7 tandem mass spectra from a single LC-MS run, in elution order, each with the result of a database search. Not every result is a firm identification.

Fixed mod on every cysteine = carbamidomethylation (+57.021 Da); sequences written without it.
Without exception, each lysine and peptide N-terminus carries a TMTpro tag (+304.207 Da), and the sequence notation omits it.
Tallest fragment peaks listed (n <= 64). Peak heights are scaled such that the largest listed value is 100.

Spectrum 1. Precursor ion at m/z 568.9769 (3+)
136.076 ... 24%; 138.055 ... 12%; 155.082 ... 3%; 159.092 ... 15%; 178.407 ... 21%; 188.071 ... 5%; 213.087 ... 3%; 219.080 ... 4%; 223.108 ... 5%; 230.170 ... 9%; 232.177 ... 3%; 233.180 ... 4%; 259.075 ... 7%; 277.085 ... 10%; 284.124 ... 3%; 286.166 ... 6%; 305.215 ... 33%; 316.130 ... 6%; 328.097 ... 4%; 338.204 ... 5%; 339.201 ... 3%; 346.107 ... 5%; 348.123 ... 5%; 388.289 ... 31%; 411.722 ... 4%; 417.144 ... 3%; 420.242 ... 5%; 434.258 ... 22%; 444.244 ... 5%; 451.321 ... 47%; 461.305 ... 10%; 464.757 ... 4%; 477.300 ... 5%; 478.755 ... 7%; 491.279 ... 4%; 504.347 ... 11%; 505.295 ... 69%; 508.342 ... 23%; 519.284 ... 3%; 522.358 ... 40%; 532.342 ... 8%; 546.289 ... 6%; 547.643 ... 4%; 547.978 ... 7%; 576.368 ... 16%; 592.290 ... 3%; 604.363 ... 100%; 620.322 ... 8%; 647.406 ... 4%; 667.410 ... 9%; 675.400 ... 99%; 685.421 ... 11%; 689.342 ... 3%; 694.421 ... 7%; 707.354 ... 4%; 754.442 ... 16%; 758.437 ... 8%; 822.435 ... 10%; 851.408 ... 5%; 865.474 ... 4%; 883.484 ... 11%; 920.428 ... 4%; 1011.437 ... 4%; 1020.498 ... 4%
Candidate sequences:
1. EAVAM[Oxidation]ES[Dehydrated]YAK (strong, 85%)
Modifications: oxidation on M5 and dehydration on S7
Monoisotopic mass: 1703.9050 Da
Matched intensity: 69%
Bonds covered: 9 of 9
Stretches of unproven order: none
Identified fragments: immonium Y at 136.08 | internal-AM[Oxidation] at 219.08 | internal-M[Oxidation]E-H2O at 259.08 | internal-M[Oxidation]E at 277.09 | cleaved tag at 305.22 | internal-M[Oxidation]ES[Dehydrated]-H2O at 328.10 | internal-M[Oxidation]ES[Dehydrated] at 346.11 | internal-AM[Oxidation]E at 348.12 | internal-AM[Oxidation]ES[Dehydrated] at 417.14 | b1+ at 434.26 | y1+ at 451.32 | a2+ at 477.30 | y2-H2O+ at 504.35 | b2+ at 505.30 | y2+ at 522.36 | parent-CH4SO+++ at 547.64 | a3+ at 576.37 | b3+ at 604.36 | a4+ at 647.41 | y3-H2O+ at 667.41 | b4+ at 675.40 | y3+ at 685.42 | y4+ at 754.44 | b5-CH4SO+ at 758.44 | b5+ at 822.44 | y5-H2O+ at 865.47 | y5+ at 883.48 | b7+ at 1020.50

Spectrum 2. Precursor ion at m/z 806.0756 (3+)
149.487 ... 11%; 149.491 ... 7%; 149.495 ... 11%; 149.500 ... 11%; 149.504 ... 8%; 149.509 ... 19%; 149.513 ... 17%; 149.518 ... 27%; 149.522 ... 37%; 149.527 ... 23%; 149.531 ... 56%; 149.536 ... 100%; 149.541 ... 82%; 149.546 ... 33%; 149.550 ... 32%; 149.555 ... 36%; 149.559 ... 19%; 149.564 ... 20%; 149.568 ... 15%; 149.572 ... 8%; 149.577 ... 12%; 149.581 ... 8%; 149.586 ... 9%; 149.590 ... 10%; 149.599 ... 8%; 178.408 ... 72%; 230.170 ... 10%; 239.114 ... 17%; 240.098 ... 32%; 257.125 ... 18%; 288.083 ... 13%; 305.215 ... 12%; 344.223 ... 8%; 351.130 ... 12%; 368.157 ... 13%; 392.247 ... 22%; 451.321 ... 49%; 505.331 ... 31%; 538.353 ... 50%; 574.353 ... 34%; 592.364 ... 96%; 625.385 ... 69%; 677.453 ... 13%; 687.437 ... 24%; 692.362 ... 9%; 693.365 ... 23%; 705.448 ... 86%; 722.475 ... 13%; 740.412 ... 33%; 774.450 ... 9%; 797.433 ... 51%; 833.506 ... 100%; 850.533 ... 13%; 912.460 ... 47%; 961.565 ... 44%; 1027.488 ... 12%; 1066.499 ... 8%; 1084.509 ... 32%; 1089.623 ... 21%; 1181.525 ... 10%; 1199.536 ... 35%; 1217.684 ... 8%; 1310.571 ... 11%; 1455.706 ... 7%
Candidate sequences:
1. SLSLQQQQDGDN[Deamidated]GDSSK (very strong, 99%)
Modifications: deamidation on N12
Monoisotopic mass: 2415.2011 Da
Matched intensity: 52%
Bonds covered: 16 of 16
Stretches of unproven order: none
Identified fragments: internal-QQ at 257.13 | internal-DGD at 288.08 | cleaved tag at 305.22 | b1+ at 392.25 | y1+ at 451.32 | b2+ at 505.33 | y2+ at 538.35 | b3-H2O+ at 574.35 | b3+ at 592.36 | y3+ at 625.39 | a4+ at 677.45 | b4-H2O+ at 687.44 | b4+ at 705.45 | y4+ at 740.41 | y5+ at 797.43 | b5+ at 833.51 | y6+ at 912.46 | b6+ at 961.57 | y7+ at 1027.49 | y8-H2O+ at 1066.50 | y8+ at 1084.51 | b7+ at 1089.62 | y9-H2O+ at 1181.53 | y9+ at 1199.54 | b8+ at 1217.68 | y10-NH3+ at 1310.57

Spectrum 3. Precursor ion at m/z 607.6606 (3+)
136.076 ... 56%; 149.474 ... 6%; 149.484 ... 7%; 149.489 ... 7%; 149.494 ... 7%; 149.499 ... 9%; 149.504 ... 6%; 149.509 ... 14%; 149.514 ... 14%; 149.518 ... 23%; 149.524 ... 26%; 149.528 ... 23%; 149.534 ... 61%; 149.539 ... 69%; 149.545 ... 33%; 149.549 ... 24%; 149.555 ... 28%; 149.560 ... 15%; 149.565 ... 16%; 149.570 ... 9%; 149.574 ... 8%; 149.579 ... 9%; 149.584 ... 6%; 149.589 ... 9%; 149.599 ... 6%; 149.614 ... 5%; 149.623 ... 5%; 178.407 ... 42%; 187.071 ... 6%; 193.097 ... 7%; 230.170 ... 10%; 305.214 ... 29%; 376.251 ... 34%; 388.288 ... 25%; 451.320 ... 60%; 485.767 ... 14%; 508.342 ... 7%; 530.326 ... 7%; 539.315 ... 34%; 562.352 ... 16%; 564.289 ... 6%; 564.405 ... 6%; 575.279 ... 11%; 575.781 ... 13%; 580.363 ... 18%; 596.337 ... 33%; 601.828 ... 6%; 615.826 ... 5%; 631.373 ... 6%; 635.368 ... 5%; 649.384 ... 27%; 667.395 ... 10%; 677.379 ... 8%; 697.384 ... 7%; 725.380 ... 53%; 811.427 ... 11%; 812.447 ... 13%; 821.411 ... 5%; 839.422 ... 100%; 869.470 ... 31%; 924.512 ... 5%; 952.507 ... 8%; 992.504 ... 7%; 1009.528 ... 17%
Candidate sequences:
1. AYGENIGYS[Dehydrated]EK (strong, 85%)
Modifications: dehydration on S9
Monoisotopic mass: 1819.9602 Da
Matched intensity: 48%
Bonds covered: 10 of 10
Stretches of unproven order: none
Identified fragments: immonium Y at 136.08 | internal-GE at 187.07 | cleaved tag at 305.21 | b1+ at 376.25 | y1+ at 451.32 | b2+ at 539.32 | y2-H2O+ at 562.35 | y2+ at 580.36 | b3+ at 596.34 | y3-H2O+ at 631.37 | y3+ at 649.38 | a4+ at 697.38 | b4+ at 725.38 | a5+ at 811.43 | y4+ at 812.45 | b5-H2O+ at 821.41 | b5+ at 839.42 | y5+ at 869.47 | a6+ at 924.51 | b6+ at 952.51 | b7-NH3+ at 992.50 | b7+ at 1009.53

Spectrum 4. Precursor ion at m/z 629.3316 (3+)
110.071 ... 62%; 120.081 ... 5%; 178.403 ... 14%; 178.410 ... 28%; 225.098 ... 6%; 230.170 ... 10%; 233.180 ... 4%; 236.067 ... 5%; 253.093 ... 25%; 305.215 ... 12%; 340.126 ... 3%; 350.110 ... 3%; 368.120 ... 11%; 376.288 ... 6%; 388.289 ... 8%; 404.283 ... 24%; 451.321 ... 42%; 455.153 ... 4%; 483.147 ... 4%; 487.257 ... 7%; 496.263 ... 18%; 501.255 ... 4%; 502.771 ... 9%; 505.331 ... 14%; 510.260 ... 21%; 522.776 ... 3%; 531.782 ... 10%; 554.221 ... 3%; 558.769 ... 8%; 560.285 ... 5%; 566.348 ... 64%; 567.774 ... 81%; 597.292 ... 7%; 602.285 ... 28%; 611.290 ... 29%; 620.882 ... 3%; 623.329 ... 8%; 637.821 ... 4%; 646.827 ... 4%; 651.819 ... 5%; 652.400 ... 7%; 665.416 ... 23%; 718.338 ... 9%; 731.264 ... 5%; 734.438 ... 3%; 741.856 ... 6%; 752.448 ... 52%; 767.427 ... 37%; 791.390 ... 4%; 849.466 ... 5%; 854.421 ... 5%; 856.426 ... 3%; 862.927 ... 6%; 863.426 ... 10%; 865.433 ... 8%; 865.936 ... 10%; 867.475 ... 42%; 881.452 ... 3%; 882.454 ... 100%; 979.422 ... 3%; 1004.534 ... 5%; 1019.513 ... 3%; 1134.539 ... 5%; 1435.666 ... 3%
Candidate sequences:
1. VTFDDHDSVDK (very strong, 99%)
Modifications: only the fixed ones
Monoisotopic mass: 1884.9715 Da
Matched intensity: 81%
Bonds covered: 10 of 10
Termini: one end was not made by the enzyme
Stretches of unproven order: none
Identified fragments: immonium H at 110.07 | immonium F at 120.08 | internal-DH-CO at 225.10 | internal-DH at 253.09 | cleaved tag at 305.22 | internal-HDS at 340.13 | internal-DDH at 368.12 | a1+ at 376.29 | b1+ at 404.28 | y1+ at 451.32 | internal-DHDS at 455.15 | internal-DDHD at 483.15 | b6-H2O++ at 501.26 | y6++ at 502.77 | b2+ at 505.33 | b6++ at 510.26 | b7-H2O++ at 558.77 | y7++ at 560.29 | y2+ at 566.35 | b7++ at 567.77 | b8-H2O++ at 602.29 | b8++ at 611.29 | parent-H2O+++ at 623.33 | b9-H2O++ at 651.82 | b3+ at 652.40 | y3+ at 665.42 | b10++ at 718.34 | y4-H2O+ at 734.44 | y10++ at 741.86 | y4+ at 752.45 | b4+ at 767.43 | y5-H2O+ at 849.47 | y5+ at 867.48 | b5+ at 882.45 | y6+ at 1004.53 | b6+ at 1019.51 | b7+ at 1134.54 | b10+ at 1435.67

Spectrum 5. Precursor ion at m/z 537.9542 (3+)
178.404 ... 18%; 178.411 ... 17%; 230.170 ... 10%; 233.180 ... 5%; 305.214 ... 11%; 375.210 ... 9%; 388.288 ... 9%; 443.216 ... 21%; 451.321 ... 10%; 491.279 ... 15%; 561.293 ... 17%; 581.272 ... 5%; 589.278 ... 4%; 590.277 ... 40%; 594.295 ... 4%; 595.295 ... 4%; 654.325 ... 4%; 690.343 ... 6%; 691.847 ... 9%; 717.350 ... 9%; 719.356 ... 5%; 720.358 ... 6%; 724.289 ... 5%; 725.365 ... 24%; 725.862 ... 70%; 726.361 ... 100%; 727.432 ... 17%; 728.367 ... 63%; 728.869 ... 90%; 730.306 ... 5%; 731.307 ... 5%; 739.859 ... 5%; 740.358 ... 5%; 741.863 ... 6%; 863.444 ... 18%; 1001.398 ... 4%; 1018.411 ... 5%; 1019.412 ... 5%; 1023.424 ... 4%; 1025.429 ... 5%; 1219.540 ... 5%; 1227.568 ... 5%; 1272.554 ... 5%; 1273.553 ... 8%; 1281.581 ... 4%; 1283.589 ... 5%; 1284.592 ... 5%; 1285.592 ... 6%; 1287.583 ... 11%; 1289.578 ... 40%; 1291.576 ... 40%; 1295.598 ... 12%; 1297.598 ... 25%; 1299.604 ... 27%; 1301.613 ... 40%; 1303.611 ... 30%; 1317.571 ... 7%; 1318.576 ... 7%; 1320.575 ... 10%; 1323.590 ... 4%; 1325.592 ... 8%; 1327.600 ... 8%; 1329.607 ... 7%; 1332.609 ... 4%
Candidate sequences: none found

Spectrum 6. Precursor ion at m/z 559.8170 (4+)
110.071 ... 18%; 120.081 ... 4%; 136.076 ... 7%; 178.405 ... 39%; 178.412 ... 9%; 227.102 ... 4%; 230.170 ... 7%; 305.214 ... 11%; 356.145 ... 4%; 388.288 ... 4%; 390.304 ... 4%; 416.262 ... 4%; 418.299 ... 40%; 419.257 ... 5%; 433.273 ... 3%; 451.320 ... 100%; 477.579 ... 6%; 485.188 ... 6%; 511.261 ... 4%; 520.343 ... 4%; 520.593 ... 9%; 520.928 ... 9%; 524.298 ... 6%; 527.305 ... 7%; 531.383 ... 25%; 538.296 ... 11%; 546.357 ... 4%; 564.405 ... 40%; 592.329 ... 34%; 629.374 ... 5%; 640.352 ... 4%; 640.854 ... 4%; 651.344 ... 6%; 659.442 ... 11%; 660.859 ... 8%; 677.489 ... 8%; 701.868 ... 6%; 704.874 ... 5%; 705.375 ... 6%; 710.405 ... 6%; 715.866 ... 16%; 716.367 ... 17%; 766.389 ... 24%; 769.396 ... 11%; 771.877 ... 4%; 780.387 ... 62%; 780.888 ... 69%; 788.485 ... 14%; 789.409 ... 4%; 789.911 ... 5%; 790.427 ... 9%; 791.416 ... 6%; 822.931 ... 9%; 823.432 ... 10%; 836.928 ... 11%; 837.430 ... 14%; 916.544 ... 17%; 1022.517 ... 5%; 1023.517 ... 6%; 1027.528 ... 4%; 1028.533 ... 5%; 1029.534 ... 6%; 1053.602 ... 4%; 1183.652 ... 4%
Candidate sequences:
1. LIQEQHPEEELIK with a sodium ion in place of a proton (+21.982 Da) (unlocalised) (strong, 90%)
Identified fragments: immonium H at 110.07 | cleaved tag at 305.21 | a1+ at 390.30 | b1+ at 418.30 | y1+ at 451.32 | b6++ at 527.31 | b2+ at 531.38 | y2+ at 564.41 | y7++ at 592.33 | b8++ at 651.34 | b3+ at 659.44 | y8++ at 660.86 | y3+ at 677.49 | b9++ at 715.87 | b9++ iso1 at 716.37 | b10-NH3++ at 771.88 | b10++ at 780.39 | b10++ iso1 at 780.89 | b4+ at 788.49 | y10++ at 789.41 | y10++ iso1 at 789.91 | b11++ at 836.93 | b11++ iso1 at 837.43 | b5+ at 916.54 | b6+ at 1053.60 | y7+ at 1183.65

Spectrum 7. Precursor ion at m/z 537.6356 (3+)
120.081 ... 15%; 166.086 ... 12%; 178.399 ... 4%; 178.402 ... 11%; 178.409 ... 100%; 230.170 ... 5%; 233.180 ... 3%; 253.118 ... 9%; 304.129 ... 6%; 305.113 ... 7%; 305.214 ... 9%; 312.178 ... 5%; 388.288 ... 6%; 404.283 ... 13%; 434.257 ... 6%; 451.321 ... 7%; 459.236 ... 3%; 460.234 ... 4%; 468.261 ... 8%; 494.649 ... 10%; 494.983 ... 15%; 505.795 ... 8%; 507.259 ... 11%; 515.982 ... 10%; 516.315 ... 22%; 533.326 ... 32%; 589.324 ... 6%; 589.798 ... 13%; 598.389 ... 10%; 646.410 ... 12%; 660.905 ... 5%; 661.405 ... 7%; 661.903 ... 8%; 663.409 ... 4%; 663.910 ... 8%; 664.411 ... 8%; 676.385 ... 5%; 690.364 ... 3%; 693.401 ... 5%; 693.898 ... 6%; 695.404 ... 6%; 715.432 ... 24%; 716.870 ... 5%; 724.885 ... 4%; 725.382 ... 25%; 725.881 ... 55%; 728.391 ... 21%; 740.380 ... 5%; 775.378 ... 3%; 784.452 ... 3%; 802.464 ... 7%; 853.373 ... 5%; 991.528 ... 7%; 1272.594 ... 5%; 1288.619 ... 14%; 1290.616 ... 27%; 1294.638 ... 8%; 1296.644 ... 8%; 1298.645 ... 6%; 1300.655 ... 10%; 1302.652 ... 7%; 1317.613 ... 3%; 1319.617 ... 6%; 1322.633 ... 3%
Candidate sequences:
1. ELETVDFK with a sodium ion in place of a proton (+21.982 Da) (unlocalised) (very weak, 30%)
Identified fragments: immonium F at 120.08 | cleaved tag at 305.21 | b1+ at 434.26 | y1+ at 451.32 | y5++ at 468.26 | y7++ at 589.32 | y2+ at 598.39 | b3+ at 676.39

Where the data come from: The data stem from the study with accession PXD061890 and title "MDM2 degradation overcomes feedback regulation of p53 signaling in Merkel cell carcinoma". This one is from Homo sapiens. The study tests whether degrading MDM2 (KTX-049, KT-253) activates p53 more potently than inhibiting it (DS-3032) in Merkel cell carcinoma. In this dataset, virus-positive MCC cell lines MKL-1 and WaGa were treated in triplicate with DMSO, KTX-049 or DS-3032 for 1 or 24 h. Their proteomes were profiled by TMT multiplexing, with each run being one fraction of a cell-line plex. Protein cleavage by trypsin. Instrument: Orbitrap Fusion Lumos, HCD.